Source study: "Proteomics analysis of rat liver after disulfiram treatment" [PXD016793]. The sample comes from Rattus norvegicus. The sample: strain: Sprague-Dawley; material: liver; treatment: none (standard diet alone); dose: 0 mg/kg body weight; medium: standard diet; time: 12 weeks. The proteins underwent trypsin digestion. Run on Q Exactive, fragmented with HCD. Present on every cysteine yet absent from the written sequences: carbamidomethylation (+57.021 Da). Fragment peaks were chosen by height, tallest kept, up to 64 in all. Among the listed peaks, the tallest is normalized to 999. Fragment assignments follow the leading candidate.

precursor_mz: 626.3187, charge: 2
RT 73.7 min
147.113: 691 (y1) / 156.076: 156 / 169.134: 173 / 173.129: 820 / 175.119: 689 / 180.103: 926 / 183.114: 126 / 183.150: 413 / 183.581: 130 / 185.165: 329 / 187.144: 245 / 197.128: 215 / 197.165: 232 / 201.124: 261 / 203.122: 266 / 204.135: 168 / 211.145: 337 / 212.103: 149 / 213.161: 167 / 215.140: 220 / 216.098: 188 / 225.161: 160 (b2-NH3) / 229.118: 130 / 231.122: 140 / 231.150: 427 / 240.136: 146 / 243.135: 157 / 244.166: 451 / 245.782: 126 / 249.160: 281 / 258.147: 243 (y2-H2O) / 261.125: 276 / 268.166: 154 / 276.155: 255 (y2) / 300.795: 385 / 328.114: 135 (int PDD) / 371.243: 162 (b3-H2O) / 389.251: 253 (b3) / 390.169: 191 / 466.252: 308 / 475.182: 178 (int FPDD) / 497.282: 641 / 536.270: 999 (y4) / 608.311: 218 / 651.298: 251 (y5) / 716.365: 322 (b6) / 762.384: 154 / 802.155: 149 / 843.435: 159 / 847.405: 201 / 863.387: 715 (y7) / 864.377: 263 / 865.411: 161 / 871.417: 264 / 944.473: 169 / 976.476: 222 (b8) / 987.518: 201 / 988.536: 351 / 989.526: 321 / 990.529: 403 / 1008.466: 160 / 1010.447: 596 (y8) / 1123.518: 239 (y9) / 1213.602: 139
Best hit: KLFPDDPYEK 0.99
Modifications: none; Formula: C59H86N12O18; Monoisotopic mass: 1250.6183 Da; Precursor mass error: +3.6 ppm; Intensity explained: 29%; Cleavages seen: 7 of 9; Protein: Glutathione S-transferase omega-1 (Gsto1, Q9Z339); Residues: 101-110; Taxon: Rattus norvegicus; Measured neutral mass: 1250.623 Da